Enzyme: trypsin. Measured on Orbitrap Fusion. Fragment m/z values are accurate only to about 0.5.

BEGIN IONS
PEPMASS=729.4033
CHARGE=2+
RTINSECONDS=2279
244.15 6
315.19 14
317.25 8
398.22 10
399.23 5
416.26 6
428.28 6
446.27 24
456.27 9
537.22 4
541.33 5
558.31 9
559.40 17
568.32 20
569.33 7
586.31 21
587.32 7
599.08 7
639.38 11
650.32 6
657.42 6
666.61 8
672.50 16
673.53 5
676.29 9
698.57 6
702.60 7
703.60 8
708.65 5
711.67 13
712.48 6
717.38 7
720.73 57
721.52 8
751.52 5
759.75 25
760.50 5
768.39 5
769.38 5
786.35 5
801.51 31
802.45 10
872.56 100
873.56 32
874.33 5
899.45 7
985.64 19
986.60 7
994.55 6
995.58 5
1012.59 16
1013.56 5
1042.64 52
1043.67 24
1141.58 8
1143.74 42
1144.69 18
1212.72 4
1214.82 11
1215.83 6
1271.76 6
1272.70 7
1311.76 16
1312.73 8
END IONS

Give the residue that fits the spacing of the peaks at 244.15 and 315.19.
The two peaks differ by 71.04; this matches alanine (A), residue mass 71.04.

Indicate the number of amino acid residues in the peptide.
It contains 14 residues.

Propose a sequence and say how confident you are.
{"WGATGIAEILEAVK": 0.99}

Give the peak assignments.
317.25 -> y3, 446.27 -> y4, 559.40 -> y5, 672.50 -> y6, 801.51 -> y7, 872.56 -> y8, 985.64 -> y9, 1042.64 -> y10, 1143.74 -> y11, 1214.82 -> y12, 1271.76 -> y13, 244.15 -> b2, 315.19 -> b3, 416.26 -> b4, 586.31 -> b6, 657.42 -> b7, 786.35 -> b8, 899.45 -> b9, 1012.59 -> b10, 1141.58 -> b11, 1212.72 -> b12, 1311.76 -> b13, 428.28 -> y4-H2O, 541.33 -> y5-H2O, 398.22 -> b4-H2O, 456.27 -> b5-NH3, 568.32 -> b6-H2O, 639.38 -> b7-H2O, 768.39 -> b8-H2O, 994.55 -> b10-H2O, 558.31 -> a6, 720.73 -> precursor-H2O(2+), 587.32 -> b6 M+1, 673.53 -> y6 M+1, 802.45 -> y7 M+1, 873.56 -> y8 M+1, 986.60 -> y9 M+1, 1013.56 -> b10 M+1, 1043.67 -> y10 M+1, 1144.69 -> y11 M+1, 1215.83 -> y12 M+1, 1312.73 -> b13 M+1

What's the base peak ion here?
The ion observed at m/z 872.56 is y8. It represents the last 8 residues (AEILEAVK), charge 1+.

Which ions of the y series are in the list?
y3, y4, y5, y6, y7, y8, y9, y10, y11, y12 and y13.